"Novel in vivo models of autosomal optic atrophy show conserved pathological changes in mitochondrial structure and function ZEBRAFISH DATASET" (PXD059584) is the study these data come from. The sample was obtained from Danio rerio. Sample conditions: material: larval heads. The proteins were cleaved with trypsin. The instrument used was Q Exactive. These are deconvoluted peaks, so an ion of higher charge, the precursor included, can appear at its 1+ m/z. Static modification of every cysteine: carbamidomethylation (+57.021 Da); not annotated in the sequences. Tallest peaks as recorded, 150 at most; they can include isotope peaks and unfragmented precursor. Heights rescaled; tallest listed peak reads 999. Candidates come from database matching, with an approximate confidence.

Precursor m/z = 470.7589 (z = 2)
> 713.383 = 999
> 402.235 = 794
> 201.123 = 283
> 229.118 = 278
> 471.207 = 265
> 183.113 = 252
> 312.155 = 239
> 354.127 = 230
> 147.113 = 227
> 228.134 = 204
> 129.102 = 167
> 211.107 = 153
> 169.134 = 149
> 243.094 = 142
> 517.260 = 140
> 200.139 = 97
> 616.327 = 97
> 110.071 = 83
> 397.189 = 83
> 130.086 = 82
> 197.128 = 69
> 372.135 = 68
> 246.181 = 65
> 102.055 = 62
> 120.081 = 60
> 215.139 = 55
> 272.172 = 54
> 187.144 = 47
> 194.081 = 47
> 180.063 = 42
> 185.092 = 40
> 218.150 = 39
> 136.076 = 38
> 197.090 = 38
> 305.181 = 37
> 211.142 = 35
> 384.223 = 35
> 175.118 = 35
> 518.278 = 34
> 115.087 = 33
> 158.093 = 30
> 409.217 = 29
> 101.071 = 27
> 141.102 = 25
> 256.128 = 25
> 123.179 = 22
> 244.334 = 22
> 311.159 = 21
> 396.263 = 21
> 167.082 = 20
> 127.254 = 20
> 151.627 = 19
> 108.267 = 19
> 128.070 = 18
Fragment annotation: y7 (713.383); y4 (402.235); y2-NH3 (201.123); internal-PVD (312.155); y1 (147.113); b2 (228.134); y1-H2O (129.102); b2-NH3 (211.107); internal-PV-CO (169.134); y5 (517.260); a2 (200.139); y6 (616.327); y1-NH3 (130.086); internal-PV (197.128); internal-PS (185.092); y2 (218.150); y3 (305.181); y4-H2O (384.223); internal-PSA (256.128); internal-PS-H2O (167.082)
Candidate sequences:
1) LNPVDPSAK - 99%
Mods: none
Chemical formula: C41H69N11O14
Bonds covered: 7 of 8
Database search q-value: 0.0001
Taxon: Danio rerio